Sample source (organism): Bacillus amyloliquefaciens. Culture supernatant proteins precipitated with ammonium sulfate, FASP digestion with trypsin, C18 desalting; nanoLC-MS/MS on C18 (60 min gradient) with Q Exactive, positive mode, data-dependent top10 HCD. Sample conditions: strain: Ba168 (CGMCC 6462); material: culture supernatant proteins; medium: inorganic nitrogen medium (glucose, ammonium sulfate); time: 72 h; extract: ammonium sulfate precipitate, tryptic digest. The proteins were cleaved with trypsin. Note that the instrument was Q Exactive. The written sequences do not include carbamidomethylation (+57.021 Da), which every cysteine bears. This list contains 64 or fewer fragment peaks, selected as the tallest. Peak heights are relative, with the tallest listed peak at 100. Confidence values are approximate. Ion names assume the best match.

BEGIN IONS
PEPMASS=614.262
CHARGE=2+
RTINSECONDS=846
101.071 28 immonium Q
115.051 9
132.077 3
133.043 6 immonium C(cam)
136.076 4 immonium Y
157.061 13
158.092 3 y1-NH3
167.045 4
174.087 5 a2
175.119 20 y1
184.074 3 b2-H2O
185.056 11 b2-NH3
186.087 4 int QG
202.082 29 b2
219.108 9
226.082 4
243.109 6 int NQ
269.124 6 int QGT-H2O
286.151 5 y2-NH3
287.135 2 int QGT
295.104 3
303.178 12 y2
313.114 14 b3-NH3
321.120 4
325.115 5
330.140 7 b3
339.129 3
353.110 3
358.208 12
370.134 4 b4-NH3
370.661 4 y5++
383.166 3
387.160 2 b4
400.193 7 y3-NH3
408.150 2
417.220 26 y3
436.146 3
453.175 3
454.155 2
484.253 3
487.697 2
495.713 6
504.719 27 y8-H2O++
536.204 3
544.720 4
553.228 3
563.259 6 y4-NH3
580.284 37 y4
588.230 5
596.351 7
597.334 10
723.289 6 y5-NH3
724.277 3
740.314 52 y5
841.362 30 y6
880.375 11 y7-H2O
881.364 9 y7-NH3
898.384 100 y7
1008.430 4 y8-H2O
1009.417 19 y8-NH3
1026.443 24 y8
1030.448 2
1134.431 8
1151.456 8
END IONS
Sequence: SNQGTCYNQR [99%]
Modifications: only the fixed ones
Formula: C47H74N18O19S
Theoretical neutral mass: 1226.5098 Da
Share of listed intensity explained: 78%
Cleavages seen: 8 of 9
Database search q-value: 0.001
Taxon: Bacillus amyloliquefaciens
Observed mass: 1226.509 Da